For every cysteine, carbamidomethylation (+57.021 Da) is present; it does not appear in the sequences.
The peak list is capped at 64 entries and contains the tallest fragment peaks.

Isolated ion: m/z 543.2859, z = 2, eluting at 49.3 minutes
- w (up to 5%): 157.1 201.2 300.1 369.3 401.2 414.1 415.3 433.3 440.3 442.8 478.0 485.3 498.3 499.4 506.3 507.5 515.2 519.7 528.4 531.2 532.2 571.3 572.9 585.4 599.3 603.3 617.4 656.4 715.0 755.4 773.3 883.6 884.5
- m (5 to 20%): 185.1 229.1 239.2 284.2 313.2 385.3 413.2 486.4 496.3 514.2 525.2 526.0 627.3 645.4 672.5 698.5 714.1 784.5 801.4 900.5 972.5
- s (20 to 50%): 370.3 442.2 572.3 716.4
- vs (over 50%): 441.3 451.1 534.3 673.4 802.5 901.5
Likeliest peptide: IAVETMAGQR[+10.0083] 99%
PTMs: a heavy SILAC label on R10
Chemical formula: C38[13C]6H78N10[15N]4O15S
Matched intensity: 79%
Backbone bonds with an ion: 8 of 9
Observed mass: 1084.557 Da
Order not shown by the fragments: Q9-R10
Annotated peaks: {"157.1": "a2", "185.1": "y1 or b2", "284.2": "b3", "313.2": "y2", "370.3": "y3", "385.3": "a4", "413.2": "b4", "414.1": "b4 13C", "441.3": "y4", "451.1": "y8++", "496.3": "b5-H2O", "514.2": "b5", "515.2": "b5 13C", "534.3": "precursor-H2O++", "572.3": "y5", "617.4": "a6", "627.3": "b6-H2O", "645.4": "b6", "656.4": "y6-NH3", "673.4": "y6", "698.5": "b7-H2O", "716.4": "b7", "755.4": "b8-H2O", "773.3": "b8", "784.5": "y7-H2O", "802.5": "y7", "901.5": "y8", "972.5": "y9"}

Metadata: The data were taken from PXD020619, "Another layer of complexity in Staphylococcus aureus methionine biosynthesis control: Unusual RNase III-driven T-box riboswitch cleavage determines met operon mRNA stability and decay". The origin of the sample is Staphylococcus aureus subsp. aureus str. Newman. The digest was prepared with trypsin. Fragmentation mode: CID. Expect fragment mass errors of up to 0.5 m/z.